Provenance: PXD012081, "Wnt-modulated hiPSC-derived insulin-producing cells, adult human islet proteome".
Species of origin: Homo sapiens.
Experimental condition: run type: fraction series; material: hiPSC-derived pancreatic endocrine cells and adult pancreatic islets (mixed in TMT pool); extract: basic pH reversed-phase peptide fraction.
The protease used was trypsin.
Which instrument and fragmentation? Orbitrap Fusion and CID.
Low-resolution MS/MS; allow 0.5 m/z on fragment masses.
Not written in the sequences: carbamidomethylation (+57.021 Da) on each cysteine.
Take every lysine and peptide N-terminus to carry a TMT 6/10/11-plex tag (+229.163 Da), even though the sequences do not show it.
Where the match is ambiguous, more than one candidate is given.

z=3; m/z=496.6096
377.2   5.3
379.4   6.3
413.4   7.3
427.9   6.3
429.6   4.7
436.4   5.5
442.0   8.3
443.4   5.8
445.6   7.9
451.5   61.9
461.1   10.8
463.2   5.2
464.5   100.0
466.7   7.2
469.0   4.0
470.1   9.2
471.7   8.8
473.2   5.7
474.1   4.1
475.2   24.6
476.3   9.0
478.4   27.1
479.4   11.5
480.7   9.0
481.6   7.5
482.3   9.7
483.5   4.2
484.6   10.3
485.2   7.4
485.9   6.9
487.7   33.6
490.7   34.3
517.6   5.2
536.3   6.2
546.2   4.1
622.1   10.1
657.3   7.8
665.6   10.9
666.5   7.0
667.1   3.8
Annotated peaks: 475.2 [y4] | 471.7 [b6^2] | 622.1 [b9^2 +ATQ] | 482.3 [b2-NH3] | 490.7 [precursor-H2O^3] | 476.3 [y4 isotope]
ID: LREENAATQAR (0.98)
Mods: only the fixed ones; Molecular formula: C58[13C]4H107N20[15N]O21; Calculated mass: 1486.8055 Da; Precursor mass error: +1.0 ppm; Share of listed intensity explained: 18%; Bonds covered: 3 of 10; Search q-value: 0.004; Source protein: Spindle and centriole-associated protein 1 (SPICE1, Q8N0Z3); Organism: Homo sapiens; Precursor neutral mass: 1486.807 Da; Order not fixed by the main ion series: L1-A6, T8-Q9, A10-R11